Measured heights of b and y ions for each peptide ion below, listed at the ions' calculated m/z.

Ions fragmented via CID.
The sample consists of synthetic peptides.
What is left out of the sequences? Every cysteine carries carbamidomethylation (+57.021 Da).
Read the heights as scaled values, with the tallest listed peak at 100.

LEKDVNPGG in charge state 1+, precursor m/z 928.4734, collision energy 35
m=344.156 h=4 "y4+"
m=371.229 h=1 "b3+"
m=486.256 h=9 "b4+"
m=558.252 h=1 "y6+"
m=585.324 h=36 "b5+"
m=686.347 h=21 "y7+"
m=699.367 h=100 "b6+"
m=796.420 h=12 "b7+"
m=815.389 h=1 "y8+"
m=853.441 h=11 "b8+"

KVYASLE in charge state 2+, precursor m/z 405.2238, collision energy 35
m=148.060 h=35 "y1+"
m=228.171 h=5 "b2+"
m=261.145 h=14 "y2+"
m=331.697 h=3 "b6++"
m=348.177 h=9 "y3+"
m=391.234 h=16 "b3+"
m=419.214 h=12 "y4+"
m=462.271 h=14 "b4+"
m=549.303 h=19 "b5+"
m=582.277 h=10 "y5+"
m=662.387 h=100 "b6+"
m=681.345 h=1 "y6+"

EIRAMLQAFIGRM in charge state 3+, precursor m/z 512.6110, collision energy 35
m=238.636 h=3 "y4++"
m=243.134 h=3 "b2+"
m=306.159 h=3 "y2+"
m=312.170 h=28 "y5++"
m=347.689 h=14 "y6++"
m=357.702 h=9 "b6++"
m=363.181 h=90 "y3+"
m=399.235 h=22 "b3+"
m=411.718 h=16 "y7++"
m=421.731 h=55 "b7++"
m=457.250 h=100 "b8++"
m=468.260 h=14 "y8++"
m=470.272 h=14 "b4+"
m=476.265 h=91 "y4+"
m=530.784 h=62 "b9++"
m=587.326 h=72 "b10++"
m=601.313 h=5 "b5+"
m=615.837 h=7 "b11++"
m=623.333 h=55 "y5+"
m=647.350 h=7 "y11++"
m=693.887 h=17 "b12++"
m=694.370 h=67 "y6+"
m=714.397 h=9 "b6+"
m=822.429 h=3 "y7+"
m=842.455 h=5 "b7+"
m=913.492 h=12 "b8+"
m=1060.561 h=5 "b9+"

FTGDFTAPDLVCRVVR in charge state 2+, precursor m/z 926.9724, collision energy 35
m=421.172 h=2 "b4+"
m=529.357 h=1 "y4+"
m=557.313 h=4 "y9++"
m=592.832 h=4 "y10++"
m=643.356 h=2 "y11++"
m=716.890 h=100 "y12++"
m=740.325 h=3 "b7+"
m=774.404 h=1 "y13++"
m=802.914 h=2 "y14++"
m=853.438 h=2 "y15++"
m=901.540 h=24 "y7+"
m=952.405 h=3 "b9+"
m=1113.620 h=2 "y9+"
m=1678.826 h=5 "b15+"

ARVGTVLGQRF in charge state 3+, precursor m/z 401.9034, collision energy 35
m=166.086 h=3 "y1+"
m=254.137 h=11 "y4++"
m=292.679 h=12 "b6++"
m=310.679 h=72 "y5++"
m=322.187 h=3 "y2+"
m=327.214 h=2 "b3+"
m=349.221 h=73 "b7++"
m=360.214 h=2 "y6++"
m=377.732 h=15 "b8++"
m=384.235 h=2 "b4+"
m=441.761 h=2 "b9++"
m=450.246 h=14 "y3+"
m=485.283 h=3 "b5+"
m=507.267 h=100 "y4+"
m=519.812 h=12 "b10++"
m=566.833 h=2 "y10++"
m=584.352 h=44 "b6+"
m=620.352 h=17 "y5+"
m=697.436 h=4 "b7+"

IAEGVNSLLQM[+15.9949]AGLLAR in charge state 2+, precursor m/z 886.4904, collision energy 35
m=314.171 h=2 "b3+"
m=359.240 h=33 "y3+"
m=371.193 h=3 "b4+"
m=470.261 h=11 "b5+"
m=472.324 h=16 "y4+"
m=494.784 h=2 "y9++"
m=529.346 h=46 "y5+"
m=584.304 h=11 "b6+"
m=600.383 h=43 "y6+"
m=651.864 h=2 "y12++"
m=671.336 h=7 "b7+"
m=701.398 h=3 "y13++"
m=729.909 h=5 "y14++"
m=747.418 h=56 "y7+"
m=784.420 h=17 "b8+"
m=794.430 h=16 "y15++"
m=829.948 h=8 "y16++"
m=875.477 h=77 "y8+"
m=897.504 h=7 "b9+"
m=988.561 h=100 "y9+"
m=1025.563 h=16 "b10+"
m=1101.645 h=36 "y10+"
m=1172.598 h=15 "b11+"
m=1188.677 h=46 "y11+"
m=1243.635 h=21 "b12+"
m=1300.657 h=10 "b13+"
m=1302.720 h=72 "y12+"
m=1401.788 h=4 "y13+"
m=1413.741 h=31 "b14+"
m=1458.810 h=6 "y14+"
m=1526.825 h=21 "b15+"
m=1587.852 h=2 "y15+"
m=1597.862 h=15 "b16+"

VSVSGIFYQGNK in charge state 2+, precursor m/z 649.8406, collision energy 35
m=187.108 h=2 "b2+"
m=261.156 h=2 "y2+"
m=286.176 h=2 "b3+"
m=318.177 h=15 "y3+"
m=373.208 h=9 "b4+"
m=430.230 h=4 "b5+"
m=446.236 h=14 "y4+"
m=507.256 h=7 "y9++"
m=543.314 h=20 "b6+"
m=556.790 h=46 "y10++"
m=600.306 h=9 "y11++"
m=609.299 h=44 "y5+"
m=690.382 h=9 "b7+"
m=756.367 h=100 "y6+"
m=853.445 h=5 "b8+"
m=869.452 h=22 "y7+"
m=926.473 h=54 "y8+"
m=981.504 h=11 "b9+"
m=1013.505 h=65 "y9+"
m=1038.526 h=3 "b10+"
m=1112.573 h=15 "y10+"
m=1152.568 h=5 "b11+"
m=1199.605 h=4 "y11+"

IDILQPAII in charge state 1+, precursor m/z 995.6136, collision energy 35
m=342.202 h=1 "b3+"
m=413.276 h=15 "y4+"
m=455.286 h=3 "b4+"
m=541.334 h=3 "y5+"
m=583.345 h=29 "b5+"
m=654.419 h=2 "y6+"
m=680.398 h=2 "b6+"
m=751.435 h=20 "b7+"
m=864.519 h=100 "b8+"
m=882.529 h=2 "y8+"

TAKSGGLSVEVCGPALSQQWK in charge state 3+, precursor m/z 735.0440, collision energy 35
m=301.187 h=3 "b3+"
m=333.192 h=12 "y2+"
m=338.674 h=2 "y5++"
m=388.219 h=1 "b4+"
m=401.227 h=2 "b9++"
m=445.241 h=3 "b5+"
m=461.251 h=12 "y3+"
m=465.748 h=18 "b10++"
m=479.261 h=35 "y8++"
m=502.262 h=3 "b6+"
m=507.772 h=28 "y9++"
m=515.282 h=17 "b11++"
m=587.787 h=51 "y10++"
m=589.309 h=33 "y4+"
m=595.298 h=17 "b12++"
m=615.346 h=21 "b7+"
m=623.808 h=19 "b13++"
m=637.322 h=33 "y11++"
m=672.335 h=2 "b14++"
m=676.341 h=100 "y5+"
m=702.378 h=31 "b8+"
m=707.853 h=12 "b15++"
m=751.377 h=4 "y13++"
m=764.395 h=15 "b16++"
m=789.425 h=32 "y6+"
m=794.893 h=6 "y14++"
m=801.446 h=16 "b9+"
m=807.911 h=19 "b17++"
m=851.435 h=2 "y15++"
m=860.462 h=9 "y7+"
m=871.941 h=7 "b18++"
m=879.946 h=2 "y16++"
m=908.457 h=2 "y17++"
m=930.489 h=35 "b10+"
m=935.970 h=23 "b19++"
m=951.973 h=2 "y18++"
m=957.515 h=60 "y8+"
m=1014.537 h=75 "y9+"
m=1016.020 h=50 "y19++"
m=1029.010 h=12 "b20++"
m=1029.557 h=60 "b11+"
m=1174.567 h=51 "y10+"
m=1189.588 h=17 "b12+"
m=1246.610 h=18 "b13+"
m=1273.636 h=7 "y11+"
m=1402.678 h=2 "y12+"

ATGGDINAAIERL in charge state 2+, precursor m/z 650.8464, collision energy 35
m=230.114 h=10 "b3+"
m=287.135 h=4 "b4+"
m=288.203 h=12 "y2+"
m=393.727 h=2 "y7++"
m=402.162 h=8 "b5+"
m=417.246 h=37 "y3+"
m=450.269 h=2 "y8++"
m=515.246 h=22 "b6+"
m=530.330 h=51 "y4+"
m=536.293 h=40 "y10++"
m=564.804 h=24 "y11++"
m=585.299 h=100 "b12++"
m=601.367 h=59 "y5+"
m=615.328 h=22 "y12++"
m=629.289 h=49 "b7+"
m=672.404 h=31 "y6+"
m=700.326 h=13 "b8+"
m=771.363 h=14 "b9+"
m=786.447 h=67 "y7+"
m=884.447 h=22 "b10+"
m=899.531 h=20 "y8+"
m=1013.490 h=7 "b11+"
m=1014.558 h=8 "y9+"
m=1071.579 h=47 "y10+"
m=1128.601 h=17 "y11+"
m=1169.591 h=6 "b12+"

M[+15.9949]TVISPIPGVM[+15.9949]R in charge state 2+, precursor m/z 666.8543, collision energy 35
m=249.090 h=18 "b2+"
m=322.154 h=4 "y2+"
m=348.159 h=36 "b3+"
m=421.223 h=1 "y3+"
m=436.737 h=2 "y8++"
m=461.243 h=33 "b4+"
m=478.244 h=2 "y4+"
m=542.813 h=2 "y10++"
m=548.275 h=24 "b5+"
m=575.297 h=99 "y5+"
m=593.337 h=1 "y11++"
m=645.328 h=5 "b6+"
m=688.381 h=2 "y6+"
m=758.412 h=55 "b7+"
m=785.434 h=76 "y7+"
m=855.464 h=2 "b8+"
m=872.466 h=100 "y8+"
m=912.486 h=1 "b9+"
m=985.550 h=72 "y9+"
m=1011.554 h=5 "b10+"
m=1084.618 h=10 "y10+"
m=1158.590 h=3 "b11+"
m=1185.666 h=2 "y11+"

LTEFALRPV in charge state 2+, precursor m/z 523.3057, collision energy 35
m=215.139 h=46 "y2+"
m=242.666 h=2 "y4++"
m=344.182 h=3 "b3+"
m=371.240 h=16 "y3+"
m=416.240 h=10 "y7++"
m=464.766 h=7 "b8++"
m=466.764 h=9 "y8++"
m=484.324 h=26 "y4+"
m=491.250 h=16 "b4+"
m=555.361 h=12 "y5+"
m=562.287 h=7 "b5+"
m=675.371 h=9 "b6+"
m=702.430 h=15 "y6+"
m=831.472 h=100 "y7+"

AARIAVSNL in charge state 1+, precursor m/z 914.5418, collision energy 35
m=299.183 h=21 "b3+"
m=412.267 h=16 "b4+"
m=483.304 h=16 "b5+"
m=582.372 h=26 "b6+"
m=669.404 h=26 "b7+"
m=772.468 h=26 "y7+"
m=783.447 h=100 "b8+"
m=843.505 h=5 "y8+"